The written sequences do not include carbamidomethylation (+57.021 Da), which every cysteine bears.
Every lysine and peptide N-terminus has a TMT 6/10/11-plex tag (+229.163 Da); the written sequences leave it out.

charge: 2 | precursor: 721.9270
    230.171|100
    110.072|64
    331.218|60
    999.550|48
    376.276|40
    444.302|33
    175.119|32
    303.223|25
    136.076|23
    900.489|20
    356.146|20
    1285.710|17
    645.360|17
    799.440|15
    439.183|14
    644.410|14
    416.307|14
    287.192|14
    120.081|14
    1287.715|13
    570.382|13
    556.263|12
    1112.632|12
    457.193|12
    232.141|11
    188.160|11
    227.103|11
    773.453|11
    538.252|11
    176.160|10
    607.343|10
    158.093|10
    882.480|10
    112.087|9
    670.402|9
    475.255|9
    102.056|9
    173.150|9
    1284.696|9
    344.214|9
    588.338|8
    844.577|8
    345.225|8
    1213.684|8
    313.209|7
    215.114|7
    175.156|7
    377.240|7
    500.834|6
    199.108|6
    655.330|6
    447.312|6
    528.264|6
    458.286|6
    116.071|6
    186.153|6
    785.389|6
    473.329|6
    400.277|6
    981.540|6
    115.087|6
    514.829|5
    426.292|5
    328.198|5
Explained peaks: 175.119 (y1 +R) | 232.141 (y2 +G) | 345.225 (y3 +I) | 644.410 (y6 +TVV) | 773.453 (y7 +E) | 1112.632 (y10 +LPE) | 331.218 (b1 +T) | 444.302 (b2 +L) | 670.402 (b4 +PE) | 799.440 (b5 +E) | 900.489 (b6 +T) | 999.550 (b7 +V) | 158.093 (y1-NH3) | 215.114 (y2-NH3) | 328.198 (y3-NH3) | 426.292 (b2-H2O) | 882.480 (b6-H2O) | 981.540 (b7-H2O) | 303.223 (a1) | 416.307 (a2) | 356.146 (PEE internal) | 457.193 (PEET internal) | 556.263 (PEETV internal) | 655.330 (PEETVV internal) | 102.056 (E immonium) | 112.087 (R-NH3 immonium) | 230.171 (cleaved tag)
Candidate sequences:
- TLPEETVVIGR (near certain, 99%)
Modifications: only the fixed ones; Theoretical neutral mass: 1441.8343 Da; Precursor mass error: +3.5 ppm; Matched intensity: 55%; Source protein: F-box only protein 6 (Fbxo6, Q9QZN4); Residues: 261-271; Species: Mus musculus; Residues the ladder does not order: P3-E4

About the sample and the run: The biological source of the sample is Mus musculus. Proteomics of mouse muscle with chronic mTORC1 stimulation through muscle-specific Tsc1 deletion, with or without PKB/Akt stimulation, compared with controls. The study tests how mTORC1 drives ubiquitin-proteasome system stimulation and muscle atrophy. Recorded for this sample: material: skeletal muscle. Peptides were produced with trypsin as the protease. The data come from Q Exactive HF.